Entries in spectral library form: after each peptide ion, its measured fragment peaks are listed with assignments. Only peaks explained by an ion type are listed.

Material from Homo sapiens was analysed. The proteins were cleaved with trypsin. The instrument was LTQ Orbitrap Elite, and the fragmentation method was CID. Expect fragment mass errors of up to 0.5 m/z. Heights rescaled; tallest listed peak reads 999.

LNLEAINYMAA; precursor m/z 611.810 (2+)
455.37 113 y4
470.53 155 b4
569.44 999 y5
637.56 112 b6-NH3
654.40 957 b6
655.25 75 b6 isotope
753.72 439 y7
768.49 217 b7
882.71 98 y8
1062.71 124 b9
Assignment confidence: very strong